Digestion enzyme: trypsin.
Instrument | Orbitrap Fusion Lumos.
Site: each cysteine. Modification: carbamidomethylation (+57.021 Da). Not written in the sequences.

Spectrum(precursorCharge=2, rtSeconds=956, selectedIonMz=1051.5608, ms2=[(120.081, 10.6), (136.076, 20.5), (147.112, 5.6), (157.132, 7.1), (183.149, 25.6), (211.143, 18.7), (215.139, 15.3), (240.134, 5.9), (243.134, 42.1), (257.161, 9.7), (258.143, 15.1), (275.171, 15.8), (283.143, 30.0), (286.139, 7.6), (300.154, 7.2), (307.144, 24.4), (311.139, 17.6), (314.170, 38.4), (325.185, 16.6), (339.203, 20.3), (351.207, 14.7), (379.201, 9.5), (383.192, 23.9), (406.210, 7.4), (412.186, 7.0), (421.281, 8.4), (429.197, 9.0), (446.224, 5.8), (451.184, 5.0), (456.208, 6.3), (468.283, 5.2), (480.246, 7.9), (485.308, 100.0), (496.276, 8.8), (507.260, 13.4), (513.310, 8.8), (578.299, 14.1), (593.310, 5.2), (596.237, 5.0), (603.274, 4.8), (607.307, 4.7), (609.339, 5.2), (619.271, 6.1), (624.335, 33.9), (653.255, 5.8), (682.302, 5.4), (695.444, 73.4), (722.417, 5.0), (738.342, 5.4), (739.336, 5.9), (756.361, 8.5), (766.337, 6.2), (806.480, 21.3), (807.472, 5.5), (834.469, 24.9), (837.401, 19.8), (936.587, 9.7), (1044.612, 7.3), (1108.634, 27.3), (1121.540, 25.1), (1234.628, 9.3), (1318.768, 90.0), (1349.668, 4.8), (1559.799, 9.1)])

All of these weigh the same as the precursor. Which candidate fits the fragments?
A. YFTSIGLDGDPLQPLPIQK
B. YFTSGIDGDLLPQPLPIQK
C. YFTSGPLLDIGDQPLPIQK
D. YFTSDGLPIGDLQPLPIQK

Candidate D: YFTSDGLPIGDLQPLPIQK. Matching the b and y ions to the spectrum gives 7 for A, 7 for B, 7 for C and 9 for D.

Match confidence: 99%
Fragment annotation:
120.081	immonium F
136.076	immonium Y
147.112	y(1)
183.149	int(LP-CO)
211.143	int(LP)
257.161	y(2)-H2O
258.143	y(2)-NH3
275.171	y(2)
283.143	a(2)
286.139	int(DGL)
311.139	b(2)
339.203	int(LQP)
383.192	int(DGLP)
412.186	b(3)
421.281	int(PLPI)
451.184	int(FTSD)
468.283	y(4)-NH3
485.308	y(4)
496.276	int(PIGDL)
596.237	b(5)-H2O
624.335	int(PIGDLQ)
653.255	b(6)-H2O
695.444	y(6)
766.337	b(7)-H2O
806.480	y(7)-NH3
936.587	y(8)
1108.634	y(10)
1318.768	y(12)
Probable second peptide in the scan: LEAIDPLNLGNICVATVCK [z=2] - b(2) 243.134, y(2) 307.144, b(3) 314.170, y(3) 406.210, y(4) 507.260, y(5) 578.299, y(10) 1121.540, y(11) 1234.628